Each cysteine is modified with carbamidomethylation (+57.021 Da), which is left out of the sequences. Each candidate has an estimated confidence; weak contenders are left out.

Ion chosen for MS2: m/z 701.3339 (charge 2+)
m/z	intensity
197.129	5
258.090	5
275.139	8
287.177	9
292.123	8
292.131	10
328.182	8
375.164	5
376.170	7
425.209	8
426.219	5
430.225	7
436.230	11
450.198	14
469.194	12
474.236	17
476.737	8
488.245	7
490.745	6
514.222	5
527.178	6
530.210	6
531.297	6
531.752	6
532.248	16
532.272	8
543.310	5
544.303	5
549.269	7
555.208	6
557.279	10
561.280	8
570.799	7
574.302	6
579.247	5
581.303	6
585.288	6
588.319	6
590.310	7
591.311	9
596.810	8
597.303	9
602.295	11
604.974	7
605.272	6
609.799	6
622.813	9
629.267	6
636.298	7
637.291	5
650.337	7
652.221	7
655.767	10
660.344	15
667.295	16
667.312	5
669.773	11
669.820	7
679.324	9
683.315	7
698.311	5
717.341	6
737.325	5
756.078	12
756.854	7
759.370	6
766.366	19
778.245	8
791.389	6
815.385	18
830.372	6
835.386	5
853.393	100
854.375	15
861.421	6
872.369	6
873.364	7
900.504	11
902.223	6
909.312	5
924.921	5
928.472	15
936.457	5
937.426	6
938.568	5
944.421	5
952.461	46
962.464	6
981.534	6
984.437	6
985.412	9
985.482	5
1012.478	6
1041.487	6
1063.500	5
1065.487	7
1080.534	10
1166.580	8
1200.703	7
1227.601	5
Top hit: SAYQVSVCAFNR
Assignment confidence: confident, 99%
Modifications: only the fixed ones | Elemental formula: C60H92N18O19S | Calculated monoisotopic mass: 1400.6507 Da | Precursor error: +1.8 ppm | Protein match: Heat shock 70 kDa protein 4 (HSPA4, P34932) | Residues: 206-217 | Protein's organism: Homo sapiens | Observed mass: 1400.653 Da | Cleavage: one end was not made by the enzyme
Assignments:
y3 436.230
b4 450.198
y8^2+ 476.737
b5-17 532.248
b5 549.269
b6 636.298
y5 667.295
y6 766.366
y7-18 835.386
y7 853.393
y8 952.461
y9-17 1063.500
y9 1080.534

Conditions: Source species: Homo sapiens. Conditions of this sample: material: esophagogastric junction tissue. The protease used was trypsin. Note that the instrument was autoflex.